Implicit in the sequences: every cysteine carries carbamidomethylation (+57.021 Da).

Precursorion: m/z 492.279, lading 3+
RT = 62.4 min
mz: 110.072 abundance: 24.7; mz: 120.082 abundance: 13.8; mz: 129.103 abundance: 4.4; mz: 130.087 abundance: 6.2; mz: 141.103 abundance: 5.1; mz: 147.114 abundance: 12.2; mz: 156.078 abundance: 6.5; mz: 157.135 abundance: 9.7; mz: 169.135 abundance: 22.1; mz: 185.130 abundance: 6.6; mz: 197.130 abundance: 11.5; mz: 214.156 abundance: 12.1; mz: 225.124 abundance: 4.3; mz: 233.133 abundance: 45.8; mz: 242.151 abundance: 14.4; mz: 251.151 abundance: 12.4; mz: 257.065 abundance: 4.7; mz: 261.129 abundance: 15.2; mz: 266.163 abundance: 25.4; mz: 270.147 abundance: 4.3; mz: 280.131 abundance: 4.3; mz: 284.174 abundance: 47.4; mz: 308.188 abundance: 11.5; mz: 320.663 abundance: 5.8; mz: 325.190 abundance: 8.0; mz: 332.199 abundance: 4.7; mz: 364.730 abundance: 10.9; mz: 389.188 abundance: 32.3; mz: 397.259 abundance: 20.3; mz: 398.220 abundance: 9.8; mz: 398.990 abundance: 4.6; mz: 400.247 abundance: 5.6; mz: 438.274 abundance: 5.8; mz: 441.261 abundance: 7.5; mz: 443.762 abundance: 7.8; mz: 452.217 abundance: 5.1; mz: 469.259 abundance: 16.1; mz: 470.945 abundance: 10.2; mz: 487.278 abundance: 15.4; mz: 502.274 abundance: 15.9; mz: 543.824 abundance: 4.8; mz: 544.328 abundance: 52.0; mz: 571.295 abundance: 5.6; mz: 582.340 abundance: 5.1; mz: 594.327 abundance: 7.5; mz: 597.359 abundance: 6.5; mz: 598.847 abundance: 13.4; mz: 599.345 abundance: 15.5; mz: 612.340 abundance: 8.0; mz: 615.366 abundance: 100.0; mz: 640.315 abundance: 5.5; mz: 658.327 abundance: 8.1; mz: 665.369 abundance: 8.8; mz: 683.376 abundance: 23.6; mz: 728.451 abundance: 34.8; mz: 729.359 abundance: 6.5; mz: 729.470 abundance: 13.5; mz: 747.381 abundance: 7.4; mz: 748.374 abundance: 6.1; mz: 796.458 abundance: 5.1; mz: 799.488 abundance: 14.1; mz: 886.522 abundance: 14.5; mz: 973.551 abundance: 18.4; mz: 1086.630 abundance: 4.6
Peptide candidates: {"M[+15.9949]LQLSSALAFLHK": "near certain, 99%"}
Elemental formula: C67H111N17O18S
Calculated monoisotopic mass: 1473.8014 Da
Intensity explained: 86%
Bond coverage: 11 of 12
From protein: Serine/threonine-protein kinase PDIK1L (PDIK1L, Q8N165)
Protein positions: 145-157
Protein's organism: Homo sapiens
Stretches of unproven order: M1-L2
Marked peaks: y(5) = 615.366; y(4) = 544.328; y(2) = 284.174; a(2) = 233.133; y(6) = 728.451; b(3) = 389.188; y(2)-18 = 266.163; immonium H = 110.072; b(7)-64 = 683.376; y(3) = 397.259; y(9) = 973.551; AFLH internal = 469.259; b(4) = 502.274; y(11)-17^2 = 599.345; y(9)^2 = 487.278; b(2) = 261.129; y(8) = 886.522; LQ internal = 242.151; y(7) = 799.488; immonium F = 120.082; y(11)-18^2 = 598.847; LH internal = 251.151; y(1) = 147.114; LQ-28 internal = 214.156; b(2)-64 = 197.130; y(5)^2 = 308.188; y(6)^2 = 364.730; parent-64^3 = 470.945; FLH internal = 398.220; AL-28 internal = 157.135; b(6)-18 = 658.327; b(3)-64 = 325.190; b(6)-64 = 612.340; y(8)^2 = 443.762; b(7) = 747.381; AL internal = 185.130; b(7)-18 = 729.359; y(1)-17 = 130.087; b(4)-64 = 438.274; y(7)^2 = 400.247; b(5)-18 = 571.295; b(8)-64 = 796.458; y(10)^2 = 543.824; LAF internal = 332.199; y(10) = 1086.630; y(1)-18 = 129.103

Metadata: Species: Homo sapiens. Fragmentation: HCD.